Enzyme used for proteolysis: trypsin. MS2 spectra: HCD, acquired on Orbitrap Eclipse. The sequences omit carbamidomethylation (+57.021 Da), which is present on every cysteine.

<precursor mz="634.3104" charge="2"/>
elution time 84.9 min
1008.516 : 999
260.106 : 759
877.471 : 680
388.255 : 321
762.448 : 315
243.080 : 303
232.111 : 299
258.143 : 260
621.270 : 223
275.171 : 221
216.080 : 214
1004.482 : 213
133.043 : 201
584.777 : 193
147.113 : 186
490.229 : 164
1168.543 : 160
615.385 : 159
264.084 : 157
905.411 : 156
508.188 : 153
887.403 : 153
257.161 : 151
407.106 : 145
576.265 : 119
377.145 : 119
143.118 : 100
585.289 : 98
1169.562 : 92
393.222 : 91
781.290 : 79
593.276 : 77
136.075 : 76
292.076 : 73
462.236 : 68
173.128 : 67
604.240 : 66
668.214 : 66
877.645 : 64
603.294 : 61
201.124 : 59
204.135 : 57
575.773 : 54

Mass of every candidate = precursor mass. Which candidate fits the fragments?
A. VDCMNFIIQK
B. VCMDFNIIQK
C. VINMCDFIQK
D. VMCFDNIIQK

It's B: VCMDFNIIQK.

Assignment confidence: 99%
Labelled peaks: y8 (1008.516), b2 (260.106), y7 (877.471), y3 (388.255), y6 (762.448), a2 (232.111), y2-NH3 (258.143), y2 (275.171), immonium C(cam) (133.043), y9++ (584.777), y1 (147.113), int DFNI (490.229), y9 (1168.543), y5 (615.385), int CM-CO (264.084), int MDFN (508.188), y2-H2O (257.161), int CMD (407.106), y9-NH3++ (576.265), int DFN (377.145), int CM (292.076), y9-H2O++ (575.773)